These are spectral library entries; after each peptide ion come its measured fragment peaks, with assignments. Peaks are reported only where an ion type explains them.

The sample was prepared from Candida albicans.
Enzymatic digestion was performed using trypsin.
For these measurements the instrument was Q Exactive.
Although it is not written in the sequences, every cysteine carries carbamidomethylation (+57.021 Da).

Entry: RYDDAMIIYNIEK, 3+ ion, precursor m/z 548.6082
227.176 4 II internal
228.136 2 NI internal
258.145 4 y2-H2O
276.157 4 y2
277.157 2 IY internal
278.114 7 YN internal
389.241 4 y3
391.198 11 IYN internal
435.199 4 b3
486.262 3 y4-NH3
503.282 15 y4
520.243 3 YNIE internal
550.225 28 b4
621.261 58 b5
649.322 3 y5-NH3
666.346 63 y5
724.308 17 a6
752.302 100 b6
762.398 3 y6-NH3
779.431 56 y6
865.385 40 b7
892.524 24 y7
978.472 4 b8
Certainty: 0.99

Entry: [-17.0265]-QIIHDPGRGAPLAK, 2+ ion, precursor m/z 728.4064
218.150 3 y2
428.288 4 y4
447.274 4 a4
475.267 5 b4
590.294 25 b5
616.359 3 y12^2
655.350 2 b13^2
669.333 10 b6-H2O
866.519 61 y9
981.544 7 y10
1028.534 10 b10
1118.611 10 y11
1238.675 7 b12
1455.810 100 p
Certainty: 0.99